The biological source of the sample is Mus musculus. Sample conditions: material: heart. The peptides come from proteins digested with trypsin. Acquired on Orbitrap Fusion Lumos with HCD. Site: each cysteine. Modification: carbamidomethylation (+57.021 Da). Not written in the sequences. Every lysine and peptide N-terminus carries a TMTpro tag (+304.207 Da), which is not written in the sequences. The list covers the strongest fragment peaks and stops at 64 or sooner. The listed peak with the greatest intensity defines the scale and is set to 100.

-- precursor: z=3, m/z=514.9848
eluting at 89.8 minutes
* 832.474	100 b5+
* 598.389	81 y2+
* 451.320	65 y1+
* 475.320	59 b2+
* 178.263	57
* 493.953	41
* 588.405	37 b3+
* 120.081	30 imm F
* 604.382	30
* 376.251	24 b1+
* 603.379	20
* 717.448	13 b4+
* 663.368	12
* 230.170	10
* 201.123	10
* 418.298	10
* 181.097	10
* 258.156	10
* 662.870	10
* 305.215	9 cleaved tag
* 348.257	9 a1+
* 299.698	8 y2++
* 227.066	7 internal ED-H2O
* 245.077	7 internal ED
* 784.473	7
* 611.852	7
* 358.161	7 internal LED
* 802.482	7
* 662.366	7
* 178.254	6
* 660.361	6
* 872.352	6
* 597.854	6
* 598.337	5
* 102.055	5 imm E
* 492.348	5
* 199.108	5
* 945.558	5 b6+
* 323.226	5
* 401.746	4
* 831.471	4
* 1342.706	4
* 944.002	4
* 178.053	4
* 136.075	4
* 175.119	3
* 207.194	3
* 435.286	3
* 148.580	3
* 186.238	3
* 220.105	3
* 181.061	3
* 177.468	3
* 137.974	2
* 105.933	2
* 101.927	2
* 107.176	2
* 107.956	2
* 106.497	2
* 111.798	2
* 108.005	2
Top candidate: AVLEDIFK
Confidence in the match: 0.99
Molecular formula: C60[13C]14H121N11[15N]4O19
Calculated monoisotopic mass: 1541.9314 Da
Error: +0.7 ppm
Matched intensity: 57%
Source protein: Peptidyl-prolyl cis-trans isomerase FKBP7 (Fkbp7, O54998)
Location: 188-195